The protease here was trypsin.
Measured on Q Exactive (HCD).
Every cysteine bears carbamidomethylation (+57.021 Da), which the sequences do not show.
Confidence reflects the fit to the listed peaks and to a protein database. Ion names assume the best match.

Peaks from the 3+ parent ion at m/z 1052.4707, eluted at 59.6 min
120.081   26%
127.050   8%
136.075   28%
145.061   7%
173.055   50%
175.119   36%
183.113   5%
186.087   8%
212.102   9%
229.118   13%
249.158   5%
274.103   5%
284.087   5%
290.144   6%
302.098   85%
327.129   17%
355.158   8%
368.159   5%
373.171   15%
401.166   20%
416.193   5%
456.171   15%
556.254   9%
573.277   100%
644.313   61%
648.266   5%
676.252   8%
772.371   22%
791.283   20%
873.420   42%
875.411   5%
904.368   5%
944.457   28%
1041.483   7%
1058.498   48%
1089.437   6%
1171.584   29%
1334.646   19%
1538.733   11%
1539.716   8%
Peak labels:
ion	m/z
y1	175.119
y2	290.144
y4	573.277
y5	644.313
y6	772.371
y7	873.420
y8	944.457
y9	1058.498
y10	1171.584
y11	1334.646
y13	1538.733
b2	173.055
b3	302.098
b4	401.166
y4-NH3	556.254
b3-H2O	284.087
a2	145.061
a3	274.103
a4	373.171
internal GQ	186.087
internal PN	212.102
internal EV	229.118
internal PND	327.129
internal GFY	368.159
internal PNDE	456.171
internal PNDEGY	676.252
imm. F	120.081
imm. Y	136.075
Call: GDEVPNDEGYDLGQGAGFYLNATQAPWDR
How sure: 0.99
Theoretical neutral mass: 3154.3904 Da
Error: -0.1 ppm